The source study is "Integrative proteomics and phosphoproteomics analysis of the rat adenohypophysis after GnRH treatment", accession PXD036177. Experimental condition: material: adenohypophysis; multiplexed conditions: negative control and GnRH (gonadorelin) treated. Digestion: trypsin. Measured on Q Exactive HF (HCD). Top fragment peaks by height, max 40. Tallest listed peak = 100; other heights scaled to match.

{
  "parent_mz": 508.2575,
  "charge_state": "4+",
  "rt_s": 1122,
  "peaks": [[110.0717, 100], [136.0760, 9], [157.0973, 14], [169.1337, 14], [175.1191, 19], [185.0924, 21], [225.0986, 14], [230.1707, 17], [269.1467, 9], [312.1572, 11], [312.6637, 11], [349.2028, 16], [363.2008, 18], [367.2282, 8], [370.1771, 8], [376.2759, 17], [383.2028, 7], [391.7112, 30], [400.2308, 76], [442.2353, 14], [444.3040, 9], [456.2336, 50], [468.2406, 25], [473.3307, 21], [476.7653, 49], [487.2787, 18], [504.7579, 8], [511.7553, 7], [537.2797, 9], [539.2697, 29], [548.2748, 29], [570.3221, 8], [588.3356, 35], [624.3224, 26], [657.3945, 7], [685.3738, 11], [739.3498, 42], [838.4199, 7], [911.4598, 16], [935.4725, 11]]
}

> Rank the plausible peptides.
(tmt)-WATHGEPSPVN(deam)SHPQR, 99%

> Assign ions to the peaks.
110.0717 Imm-H
157.0973 internal PS-CO
175.1191 y1
185.0924 internal PS
225.0986 internal SH
230.1707 tag ion
269.1467 y4 2+
312.1572 internal PVN(deam)
312.6637 y5 2+
363.2008 b4 2+
370.1771 y6 2+
383.2028 y3-NH3
391.7112 b5 2+
400.2308 y3
456.2336 b6 2+
468.2406 y8 2+
504.7579 b7 2+
511.7553 y9 2+
539.2697 b8-H2O 2+
548.2748 b8 2+
570.3221 b3-H2O
588.3356 b3
624.3224 y5
739.3498 y6
838.4199 y7
911.4598 b6
935.4725 y8

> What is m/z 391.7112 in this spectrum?
That peak, m/z 391.7112, is b5 2+: the first 5 residues (WATHG), charge 2+.

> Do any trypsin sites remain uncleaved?
None.